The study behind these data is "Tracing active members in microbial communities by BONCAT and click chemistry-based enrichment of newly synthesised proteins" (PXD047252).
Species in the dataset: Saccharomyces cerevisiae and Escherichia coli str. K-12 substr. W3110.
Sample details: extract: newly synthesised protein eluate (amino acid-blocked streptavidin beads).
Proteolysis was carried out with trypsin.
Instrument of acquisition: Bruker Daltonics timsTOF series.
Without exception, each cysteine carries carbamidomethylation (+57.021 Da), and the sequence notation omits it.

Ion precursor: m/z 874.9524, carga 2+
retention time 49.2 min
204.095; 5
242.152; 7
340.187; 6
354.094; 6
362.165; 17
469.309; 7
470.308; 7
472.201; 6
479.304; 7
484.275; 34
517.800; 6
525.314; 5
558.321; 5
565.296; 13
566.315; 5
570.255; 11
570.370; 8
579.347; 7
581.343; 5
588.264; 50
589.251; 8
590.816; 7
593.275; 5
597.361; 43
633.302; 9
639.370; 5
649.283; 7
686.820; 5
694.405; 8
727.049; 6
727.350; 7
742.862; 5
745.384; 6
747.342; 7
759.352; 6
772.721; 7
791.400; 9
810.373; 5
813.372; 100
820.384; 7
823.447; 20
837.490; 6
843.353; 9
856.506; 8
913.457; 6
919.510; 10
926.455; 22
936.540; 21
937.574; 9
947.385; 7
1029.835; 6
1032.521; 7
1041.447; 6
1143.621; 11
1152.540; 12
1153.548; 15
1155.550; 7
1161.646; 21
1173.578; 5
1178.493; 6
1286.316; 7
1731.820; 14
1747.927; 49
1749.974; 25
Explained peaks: 204.095: y2 +GQ | 362.165: y4 +SA | 588.264: y6 +PE | 813.372: y8 +PQ | 926.455: y9 +L | 1152.540: y11 +PE | 242.152: b2 +QL | 484.275: b4 +IE | 597.361: b5 +L | 694.405: b6 +P | 823.447: b7 +E | 936.540: b8 +L | 1161.646: b10 +PQ | 570.255: y6-H2O | 579.347: b5-H2O | 919.510: b8-NH3 | 1143.621: b10-H2O | 340.187: ELP internal | 565.296: PELPQ internal | 1153.548: y11 M+1
Sequence: QLIELPELPQPESAGQ [very high, 99%]
Elemental formula: C77H125N19O27
Precursor mass error: -5.1 ppm
Intensity explained: 55%
Cleavages seen: 9 of 15
Protein's organism: Escherichia coli
Observed mass: 1747.890 Da
Termini: one end was not made by the enzyme
Order not fixed by the main ion series: Q1-L2, I3-E4, P9-Q10, P11-E12, S13-A14, G15-Q16